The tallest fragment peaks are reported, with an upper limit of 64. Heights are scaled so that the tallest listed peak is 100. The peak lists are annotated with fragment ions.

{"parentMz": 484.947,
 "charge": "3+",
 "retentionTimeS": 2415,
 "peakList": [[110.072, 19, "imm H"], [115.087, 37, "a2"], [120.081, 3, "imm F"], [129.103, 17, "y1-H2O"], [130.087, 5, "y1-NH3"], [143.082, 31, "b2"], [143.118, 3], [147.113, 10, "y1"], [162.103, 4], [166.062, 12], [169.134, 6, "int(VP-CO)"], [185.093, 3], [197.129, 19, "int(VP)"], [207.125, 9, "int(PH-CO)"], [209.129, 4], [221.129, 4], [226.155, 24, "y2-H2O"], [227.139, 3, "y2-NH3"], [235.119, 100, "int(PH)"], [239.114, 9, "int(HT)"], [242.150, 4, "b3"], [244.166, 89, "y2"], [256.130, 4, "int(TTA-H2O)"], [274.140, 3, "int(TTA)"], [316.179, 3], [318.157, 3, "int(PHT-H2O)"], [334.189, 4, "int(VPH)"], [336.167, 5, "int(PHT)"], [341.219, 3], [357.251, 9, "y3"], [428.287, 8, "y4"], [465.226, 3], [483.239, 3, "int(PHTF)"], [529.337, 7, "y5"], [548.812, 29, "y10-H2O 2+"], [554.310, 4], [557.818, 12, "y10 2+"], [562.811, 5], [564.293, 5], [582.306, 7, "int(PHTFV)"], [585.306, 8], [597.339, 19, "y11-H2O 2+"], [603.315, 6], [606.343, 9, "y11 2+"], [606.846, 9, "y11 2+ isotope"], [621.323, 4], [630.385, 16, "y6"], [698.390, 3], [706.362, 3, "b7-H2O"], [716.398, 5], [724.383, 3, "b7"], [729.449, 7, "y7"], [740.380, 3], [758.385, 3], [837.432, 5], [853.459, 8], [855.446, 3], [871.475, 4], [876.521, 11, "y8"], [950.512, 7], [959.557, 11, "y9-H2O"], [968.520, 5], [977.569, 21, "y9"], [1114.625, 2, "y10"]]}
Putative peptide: AAVPHTFVTTALPK (99%)
Formula: C68H109N17O18; Monoisotopic mass: 1451.8136 Da; Bond coverage: 12 of 13; Protein match: Ataxin-1 (ATXN1, P54253); Protein positions: 516-529; Protein's organism: Homo sapiens; Order taken from the database: none

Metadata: Source species: Homo sapiens. Fragmentation was carried out by HCD.